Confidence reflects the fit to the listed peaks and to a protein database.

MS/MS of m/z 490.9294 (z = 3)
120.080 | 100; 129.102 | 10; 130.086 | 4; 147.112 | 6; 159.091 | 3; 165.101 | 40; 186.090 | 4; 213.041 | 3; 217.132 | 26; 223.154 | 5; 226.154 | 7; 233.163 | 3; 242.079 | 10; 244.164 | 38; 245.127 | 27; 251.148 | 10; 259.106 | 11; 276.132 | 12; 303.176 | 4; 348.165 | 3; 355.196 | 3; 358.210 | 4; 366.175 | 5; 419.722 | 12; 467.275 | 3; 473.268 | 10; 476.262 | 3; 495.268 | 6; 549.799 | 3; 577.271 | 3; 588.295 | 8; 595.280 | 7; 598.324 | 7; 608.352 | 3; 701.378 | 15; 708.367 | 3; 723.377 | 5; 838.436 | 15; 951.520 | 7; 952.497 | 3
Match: FQPFIHLDTQPK (0.99)
Elemental formula: C70H103N17O18
Mass error: -0.2 ppm
Bond coverage: 9 of 11
Taxon: Saccharomyces cerevisiae
Measured neutral mass: 1469.766 Da
Peptide ends: one end was not made by the enzyme
Stretches of unproven order: F1-Q2, T9-Q10
Matched peaks:
120.080 | 100 [imm. F]; 129.102 | 10 [y1-H2O]; 130.086 | 4 [y1-NH3]; 147.112 | 6 [y1]; 159.091 | 3 [none]; 165.101 | 40 [none]; 186.090 | 4 [none]; 213.041 | 3 [none]; 217.132 | 26 [int(PF-CO)]; 223.154 | 5 [int(IH-CO)]; 226.154 | 7 [y2-H2O]; 233.163 | 3 [none]; 242.079 | 10 [none]; 244.164 | 38 [y2]; 245.127 | 27 [int(PF)]; 251.148 | 10 [int(IH)]; 259.106 | 11 [b2-NH3]; 276.132 | 12 [b2]; 303.176 | 4 [none]; 348.165 | 3 [none]; 355.196 | 3 [y3-NH3]; 358.210 | 4 [int(PFI)]; 366.175 | 5 [int(HLD)]; 419.722 | 12 [y7^2]; 467.275 | 3 [none]; 473.268 | 10 [y4]; 476.262 | 3 [y8^2]; 495.268 | 6 [int(PFIH)]; 549.799 | 3 [y9^2]; 577.271 | 3 [none]; 588.295 | 8 [y5]; 595.280 | 7 [none]; 598.324 | 7 [y10^2]; 608.352 | 3 [int(PFIHL)]; 701.378 | 15 [y6]; 708.367 | 3 [none]; 723.377 | 5 [int(PFIHLD)]; 838.436 | 15 [y7]; 951.520 | 7 [y8]; 952.497 | 3 [none]

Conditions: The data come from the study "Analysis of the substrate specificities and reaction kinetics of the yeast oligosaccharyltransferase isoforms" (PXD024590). The sample derives from Saccharomyces cerevisiae. Sample details: strain: BY4742 derivative; material: purified oligosaccharyltransferase complex; genotype: OST3 complex only (ost6 deletion, OST3 overexpression, OST4-1D4 tag); extract: tryptic peptides, EndoH deglycosylated. Proteolytic enzyme: trypsin. Measured on Q Exactive (HCD).